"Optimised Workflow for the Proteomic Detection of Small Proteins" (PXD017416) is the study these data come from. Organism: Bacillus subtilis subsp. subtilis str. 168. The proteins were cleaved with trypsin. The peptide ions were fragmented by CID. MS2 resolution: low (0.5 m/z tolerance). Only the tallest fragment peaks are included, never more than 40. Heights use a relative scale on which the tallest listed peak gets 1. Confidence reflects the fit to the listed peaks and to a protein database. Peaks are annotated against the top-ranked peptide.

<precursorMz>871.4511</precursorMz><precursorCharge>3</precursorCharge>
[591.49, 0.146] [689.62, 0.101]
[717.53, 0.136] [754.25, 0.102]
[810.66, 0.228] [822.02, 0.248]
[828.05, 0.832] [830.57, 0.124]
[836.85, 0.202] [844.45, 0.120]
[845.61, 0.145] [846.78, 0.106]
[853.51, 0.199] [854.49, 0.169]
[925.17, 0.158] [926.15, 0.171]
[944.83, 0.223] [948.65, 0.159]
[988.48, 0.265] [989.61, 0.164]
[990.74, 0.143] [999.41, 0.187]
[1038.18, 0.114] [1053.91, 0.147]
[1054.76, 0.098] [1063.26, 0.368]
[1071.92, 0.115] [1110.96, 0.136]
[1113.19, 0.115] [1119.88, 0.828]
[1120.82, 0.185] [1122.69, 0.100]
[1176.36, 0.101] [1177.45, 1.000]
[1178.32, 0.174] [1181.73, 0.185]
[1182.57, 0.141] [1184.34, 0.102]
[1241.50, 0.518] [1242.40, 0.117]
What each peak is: 591.49 b10^2+ or b5, 689.62 b12^2+, 717.53 y6, 754.25 b13^2+, 810.66 b14^2+, 828.05 b21^3+, 948.65 b16^2+, 999.41 b17^2+, 1063.26 b18^2+, 1119.88 b19^2+, 1177.45 b20^2+, 1181.73 b10, 1182.57 b10 13C, 1241.50 b21^2+
Best candidate: VFVNMFGRETPVELEFTQIDKL
Conf.: firm
Could also be: none close
Elemental formula: C120H186N28O35S; Calculated monoisotopic mass: 2611.3356 Da; Mass error: -1.6 ppm; Explained intensity: 56%; From protein: Transcription termination/antitermination protein NusG (nusG, Q06795); Order not fixed by the main ion series: V1-T10, P11-V12, E15-F16